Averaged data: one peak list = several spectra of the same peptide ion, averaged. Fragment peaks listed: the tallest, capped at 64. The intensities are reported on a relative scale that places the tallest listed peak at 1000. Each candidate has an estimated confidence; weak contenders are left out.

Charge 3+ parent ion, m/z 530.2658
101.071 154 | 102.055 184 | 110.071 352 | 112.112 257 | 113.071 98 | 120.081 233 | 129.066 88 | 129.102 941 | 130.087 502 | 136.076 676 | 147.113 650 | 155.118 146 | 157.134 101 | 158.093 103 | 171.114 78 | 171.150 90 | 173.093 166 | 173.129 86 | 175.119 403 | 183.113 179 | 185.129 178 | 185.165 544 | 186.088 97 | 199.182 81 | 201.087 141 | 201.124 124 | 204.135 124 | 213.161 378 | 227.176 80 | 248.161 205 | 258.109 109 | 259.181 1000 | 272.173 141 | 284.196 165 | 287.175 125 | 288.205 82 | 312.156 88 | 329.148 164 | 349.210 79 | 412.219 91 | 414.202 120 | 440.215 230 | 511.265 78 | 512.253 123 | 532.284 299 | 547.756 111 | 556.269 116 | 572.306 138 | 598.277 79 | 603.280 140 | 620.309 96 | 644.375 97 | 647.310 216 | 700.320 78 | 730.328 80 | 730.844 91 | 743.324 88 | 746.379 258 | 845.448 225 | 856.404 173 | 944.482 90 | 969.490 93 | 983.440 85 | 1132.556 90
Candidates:
1. KAEQYLLENETTK plus a sodium ion in place of a proton (+21.982 Da), site not determined (almost certain)
From protein: Aspartate aminotransferase (aspC, P00509); Protein positions: 51-63; Taxon: Escherichia coli
Fragment ions: 101.071 [Imm-Q], 102.055 [Imm-E], 129.102 [y1-H2O], 130.087 [y1-NH3], 136.076 [Imm-Y], 147.113 [y1], 183.113 [b2-NH3], 248.161 [y2], 312.156 [b3-NH3], 329.148 [int(AEQ)], 349.210 [y3], 440.215 [b4-NH3], 547.756 [b9-NH3(2+)], 556.269 [b9(2+)], 603.280 [b5-NH3], 620.309 [b5], 730.844 [y12(2+)], 743.324 [y6], 856.404 [y7], 969.490 [y8], 1132.556 [y9]

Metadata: The sample was sourced from Escherichia coli. Fragmentation | HCD.